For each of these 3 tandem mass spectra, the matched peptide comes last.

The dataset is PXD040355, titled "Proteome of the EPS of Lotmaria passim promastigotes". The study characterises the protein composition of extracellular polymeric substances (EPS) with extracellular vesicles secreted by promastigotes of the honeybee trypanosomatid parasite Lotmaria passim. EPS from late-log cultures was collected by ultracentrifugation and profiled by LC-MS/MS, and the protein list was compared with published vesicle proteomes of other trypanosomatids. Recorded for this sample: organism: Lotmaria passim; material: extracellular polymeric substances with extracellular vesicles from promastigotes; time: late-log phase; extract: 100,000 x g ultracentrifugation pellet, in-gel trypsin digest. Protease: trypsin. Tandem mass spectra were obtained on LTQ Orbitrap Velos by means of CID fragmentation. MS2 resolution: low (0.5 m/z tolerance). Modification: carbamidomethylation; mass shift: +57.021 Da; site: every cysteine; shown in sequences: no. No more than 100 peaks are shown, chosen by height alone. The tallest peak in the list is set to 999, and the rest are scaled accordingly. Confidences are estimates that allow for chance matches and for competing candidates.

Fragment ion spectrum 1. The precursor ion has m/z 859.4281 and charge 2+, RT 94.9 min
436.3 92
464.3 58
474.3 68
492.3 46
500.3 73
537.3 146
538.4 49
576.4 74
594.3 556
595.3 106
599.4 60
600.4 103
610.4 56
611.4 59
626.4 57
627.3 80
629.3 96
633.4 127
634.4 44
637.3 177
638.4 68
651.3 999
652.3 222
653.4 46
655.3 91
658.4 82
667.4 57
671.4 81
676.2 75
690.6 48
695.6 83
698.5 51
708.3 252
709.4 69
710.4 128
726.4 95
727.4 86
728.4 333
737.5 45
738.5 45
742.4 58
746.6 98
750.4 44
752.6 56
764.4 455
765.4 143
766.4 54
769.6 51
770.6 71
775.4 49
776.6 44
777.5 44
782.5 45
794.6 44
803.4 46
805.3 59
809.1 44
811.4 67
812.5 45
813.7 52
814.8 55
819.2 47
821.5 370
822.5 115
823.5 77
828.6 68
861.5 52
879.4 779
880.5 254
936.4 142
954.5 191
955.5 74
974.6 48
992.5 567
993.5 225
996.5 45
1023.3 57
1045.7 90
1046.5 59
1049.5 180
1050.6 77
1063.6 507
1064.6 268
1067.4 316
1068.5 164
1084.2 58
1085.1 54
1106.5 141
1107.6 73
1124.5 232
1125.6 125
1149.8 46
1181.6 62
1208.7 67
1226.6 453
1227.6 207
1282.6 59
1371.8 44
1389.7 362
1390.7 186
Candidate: ATGVYYALDLGGTNFR, probability 99%
Intensity explained: 76%
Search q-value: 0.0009
Marked peaks: y3 436.3; a5 464.3; b5-18 474.3; b5 492.3; y4 537.3; y4+i 538.4; y5-18 576.4; y5 594.3; y5+i 595.3; a6 627.3; b6-18 637.3; b6-18+i 638.4; y6 651.3; y6+i 652.3; b6 655.3; y12(2+) 695.6; a7 698.5; b7-18 708.3; b7 726.4; y7 764.4; y7+i 765.4; a8 811.4; b8-18 821.5; b8-18+i 822.5; y8-18 861.5; y8 879.4; y8+i 880.5; b9-18 936.4; b9 954.5; b9+i 955.5; y9-18 974.6; y9 992.5; y9+i 993.5; b10-18 1049.5; b10-18+i 1050.6; y10 1063.6; y10+i 1064.6; b10 1067.4; b10+i 1068.5; b11-18 1106.5; b11-18+i 1107.6; b11 1124.5; b11+i 1125.6; b12 1181.6; y11-18 1208.7; y11 1226.6; y11+i 1227.6; b13 1282.6; y12-18 1371.8; y12 1389.7; y12+i 1390.7

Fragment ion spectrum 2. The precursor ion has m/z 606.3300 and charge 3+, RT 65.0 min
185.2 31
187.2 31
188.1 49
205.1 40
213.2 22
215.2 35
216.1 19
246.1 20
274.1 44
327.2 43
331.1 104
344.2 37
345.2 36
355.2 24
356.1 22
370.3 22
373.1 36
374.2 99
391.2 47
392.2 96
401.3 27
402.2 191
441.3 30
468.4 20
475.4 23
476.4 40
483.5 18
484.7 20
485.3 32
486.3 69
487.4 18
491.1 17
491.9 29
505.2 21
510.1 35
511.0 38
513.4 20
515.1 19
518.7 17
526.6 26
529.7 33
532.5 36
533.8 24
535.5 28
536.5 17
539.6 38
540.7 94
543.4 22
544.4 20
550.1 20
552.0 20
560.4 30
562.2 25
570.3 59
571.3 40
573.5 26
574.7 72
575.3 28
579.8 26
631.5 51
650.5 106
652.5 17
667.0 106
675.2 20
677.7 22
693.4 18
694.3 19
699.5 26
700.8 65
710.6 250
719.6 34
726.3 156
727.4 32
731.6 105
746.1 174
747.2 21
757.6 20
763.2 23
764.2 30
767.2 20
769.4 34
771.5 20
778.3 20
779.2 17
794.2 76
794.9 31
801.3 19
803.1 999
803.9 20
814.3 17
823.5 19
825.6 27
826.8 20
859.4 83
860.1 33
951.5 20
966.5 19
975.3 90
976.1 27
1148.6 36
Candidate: VLNASAIPEGQFIDSKK, probability 95%
Intensity explained: 37%
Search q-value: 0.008
Marked peaks: a2 185.2; b2 213.2; b3 327.2; b5 485.3; b11(2+) 540.7; y11(2+) 631.5; y12(2+) 667.0; y13(2+) 710.6; y14(2+) 746.1; y15(2+) 803.1; y16(2+) 859.4; y10 1148.6

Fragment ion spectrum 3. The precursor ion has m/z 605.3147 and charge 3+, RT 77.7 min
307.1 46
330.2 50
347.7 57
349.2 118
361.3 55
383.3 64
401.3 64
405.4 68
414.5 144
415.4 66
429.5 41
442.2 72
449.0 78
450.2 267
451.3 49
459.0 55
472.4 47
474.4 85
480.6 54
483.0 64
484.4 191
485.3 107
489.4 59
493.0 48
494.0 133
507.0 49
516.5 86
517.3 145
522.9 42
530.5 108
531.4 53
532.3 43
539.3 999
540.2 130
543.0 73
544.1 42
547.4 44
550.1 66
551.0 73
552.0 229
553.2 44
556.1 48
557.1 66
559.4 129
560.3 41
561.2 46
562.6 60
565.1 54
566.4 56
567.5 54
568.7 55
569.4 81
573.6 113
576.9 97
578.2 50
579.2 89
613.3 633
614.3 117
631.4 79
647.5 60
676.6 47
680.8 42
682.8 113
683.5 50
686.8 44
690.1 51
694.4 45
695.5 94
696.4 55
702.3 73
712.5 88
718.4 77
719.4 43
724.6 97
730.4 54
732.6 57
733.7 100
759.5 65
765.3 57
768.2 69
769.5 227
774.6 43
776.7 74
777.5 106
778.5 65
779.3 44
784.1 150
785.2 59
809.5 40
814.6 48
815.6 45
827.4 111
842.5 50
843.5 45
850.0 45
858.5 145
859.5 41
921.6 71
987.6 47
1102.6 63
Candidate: KILEFAGVEDVYTSSR, probability 99%
Intensity explained: 30%
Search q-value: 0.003
Marked peaks: y3 349.2; y7(2+) 414.5; y4 450.2; y4+i 451.3; b4 484.4; b10(2+) 552.0; y5 613.3; y5+i 614.3; b5 631.4; b12(2+) 682.8; b6 702.3; b13-18(2+) 724.6; b13(2+) 733.7; b7 759.5; y7 827.4; b8 858.5; b8+i 859.5; b9 987.6; b10 1102.6